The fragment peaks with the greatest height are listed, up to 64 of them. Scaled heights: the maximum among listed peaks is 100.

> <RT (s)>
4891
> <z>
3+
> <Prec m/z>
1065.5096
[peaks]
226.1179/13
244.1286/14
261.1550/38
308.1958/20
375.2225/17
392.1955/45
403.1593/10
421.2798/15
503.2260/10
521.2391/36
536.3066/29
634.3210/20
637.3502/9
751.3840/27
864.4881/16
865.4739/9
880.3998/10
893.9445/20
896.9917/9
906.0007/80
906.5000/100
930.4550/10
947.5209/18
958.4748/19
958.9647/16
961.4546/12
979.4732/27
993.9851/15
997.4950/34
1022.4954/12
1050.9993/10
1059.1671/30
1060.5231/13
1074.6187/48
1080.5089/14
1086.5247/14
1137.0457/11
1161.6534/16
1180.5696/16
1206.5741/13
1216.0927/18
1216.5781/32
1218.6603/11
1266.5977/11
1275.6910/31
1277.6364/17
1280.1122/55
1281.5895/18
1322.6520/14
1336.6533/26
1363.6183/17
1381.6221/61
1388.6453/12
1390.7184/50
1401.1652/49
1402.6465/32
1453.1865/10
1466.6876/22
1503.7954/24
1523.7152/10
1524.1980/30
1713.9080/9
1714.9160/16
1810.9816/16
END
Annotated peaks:
y2 +NK: 261.1550
b8: 930.4550
b12: 1388.6453
b15^2+ +RLE: 893.9445
b16^2+ +E: 958.4748
b17^2+ +A: 993.9851
b18^2+ +G: 1022.4954
b19^2+ +G: 1050.9993
b20^2+ +A: 1086.5247
b21^2+ +T: 1137.0457
b22^2+ +S: 1180.5696
b23^2+ +A: 1216.0927
b24^2+ +Q: 1280.1122
y2-17: 244.1286
b9-18^2+: 521.2391
Potential peptides:
1) SDLSRELEEISERLEEAGGATSAQVEM[Oxidation]NK 0.90
Mods: oxidation on M27; Molecular formula: C129H216N38O54S; Calculated monoisotopic mass: 3193.5045 Da; Precursor mass error: +0.8 ppm; Share of listed intensity explained: 20%; Cleavages seen: 13 of 28; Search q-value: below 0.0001; From protein: Myosin-8 (Myh8, P13542); Protein positions: 1140-1168; Order not shown by the fragments: S1-E8, E9-E12, R13-E15, V25-M27, N28-K29

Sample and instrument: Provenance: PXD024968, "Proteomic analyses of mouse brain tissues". The sample was prepared from Mus musculus. The peptides result from digestion with trypsin. MS2 spectra: HCD, acquired on Q Exactive HF.